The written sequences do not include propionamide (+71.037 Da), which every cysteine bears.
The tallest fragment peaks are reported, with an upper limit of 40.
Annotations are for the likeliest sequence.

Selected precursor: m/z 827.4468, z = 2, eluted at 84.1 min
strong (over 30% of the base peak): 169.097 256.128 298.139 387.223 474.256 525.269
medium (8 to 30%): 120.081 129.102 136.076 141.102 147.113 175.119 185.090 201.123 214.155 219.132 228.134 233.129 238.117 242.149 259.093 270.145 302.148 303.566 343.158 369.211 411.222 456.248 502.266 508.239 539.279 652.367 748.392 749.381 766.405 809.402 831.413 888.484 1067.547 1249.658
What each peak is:
ion	m/z
y2 +SL	219.132
y4 +PA	387.223
y5 +S	474.256
y9	888.484
b2 +QL	242.149
b5 +PAE	539.279
b6 +L	652.367
b7 +N	766.405
b10 +PGF	1067.547
y2-H2O	201.123
y4-H2O	369.211
y5-H2O	456.248
b7-H2O	748.392
b7-NH3	749.381
b12-H2O	1249.658
a2	214.155
int PA-CO	141.102
int PA	169.097
int SP	185.090
int LN	228.134
int SPA-H2O	238.117
int SPA	256.128
int PAE	298.139
int PGF	302.148
int SPAS	343.158
int LPAE	411.222
int PGFLS	502.266
int PAELN	525.269
imm F	120.081
Likeliest peptide: QLPAELNPGFLSPASL
Estimated probability: 0.99
Lower-ranked matches: none in contention
Modifications: none; Calculated monoisotopic mass: 1652.8774 Da; Mass error: +1.0 ppm; Intensity explained: 83%; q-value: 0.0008; Source protein: Phosphopantothenoylcysteine decarboxylase (PPCDC, Q58DB8); Species: Bos taurus; Observed mass: 1652.879 Da

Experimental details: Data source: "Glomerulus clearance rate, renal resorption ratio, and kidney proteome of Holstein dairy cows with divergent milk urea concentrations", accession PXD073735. Organism: Bos taurus. Conditions of this sample: strain: German Holstein; material: kidney cortex and medulla; medium: total mixed ration, 15% crude protein. The digest was prepared with trypsin. MS used: Q Exactive HF.